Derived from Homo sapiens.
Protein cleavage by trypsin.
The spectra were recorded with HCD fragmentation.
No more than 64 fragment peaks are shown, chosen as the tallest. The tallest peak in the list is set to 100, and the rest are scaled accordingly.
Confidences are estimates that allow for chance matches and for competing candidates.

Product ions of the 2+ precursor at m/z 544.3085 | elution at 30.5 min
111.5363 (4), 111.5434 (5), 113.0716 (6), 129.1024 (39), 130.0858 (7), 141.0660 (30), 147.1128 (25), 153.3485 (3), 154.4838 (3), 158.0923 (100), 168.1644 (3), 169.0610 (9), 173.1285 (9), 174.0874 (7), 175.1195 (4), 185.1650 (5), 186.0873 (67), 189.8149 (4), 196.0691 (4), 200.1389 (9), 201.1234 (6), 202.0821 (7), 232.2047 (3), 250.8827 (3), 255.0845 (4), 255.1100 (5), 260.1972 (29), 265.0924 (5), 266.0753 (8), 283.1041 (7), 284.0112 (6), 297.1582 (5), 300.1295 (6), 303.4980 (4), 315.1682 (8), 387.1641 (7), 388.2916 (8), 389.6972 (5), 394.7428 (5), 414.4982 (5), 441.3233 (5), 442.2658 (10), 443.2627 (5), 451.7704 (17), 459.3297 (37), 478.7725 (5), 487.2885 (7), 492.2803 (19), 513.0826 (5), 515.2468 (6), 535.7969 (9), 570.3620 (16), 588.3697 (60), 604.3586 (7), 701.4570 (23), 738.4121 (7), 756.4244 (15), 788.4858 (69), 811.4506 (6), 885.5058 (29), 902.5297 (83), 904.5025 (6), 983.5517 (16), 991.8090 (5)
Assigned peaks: 129.1024 [y1-H2O], 130.0858 [y1-NH3], 147.1128 [y1], 158.0923 [a2], 169.0610 [b2-NH3], 173.1285 [internal SL-CO], 174.0874 [internal NS-CO], 186.0873 [b2], 200.1389 [internal AK], 201.1234 [internal SL], 202.0821 [internal NS], 260.1972 [y2], 283.1041 [b3-NH3], 297.1582 [internal NSL-H2O], 300.1295 [b3], 315.1682 [internal NSL], 387.1641 [b4], 388.2916 [y3], 394.7428 [y7 2+], 442.2658 [internal LEAK], 443.2627 [y8-NH3 2+], 451.7704 [y8 2+], 459.3297 [y4], 478.7725 [y9-NH3 2+], 487.2885 [y9 2+], 535.7969 [prec-NH3 2+], 570.3620 [y5-H2O], 588.3697 [y5], 701.4570 [y6], 788.4858 [y7], 885.5058 [y8-NH3], 902.5297 [y8]
ID: NANSLEAKLK
Estimated probability: 0.99
Modifications: none
Molecular formula: C46H82N14O16
Calculated mass: 1086.6033 Da
Bond coverage: 9 of 9
From protein: Matrilysin (MMP7, P09237)
Protein positions: 51-60
Taxon: Homo sapiens
Observed mass: 1086.602 Da
Residues the ladder does not order: none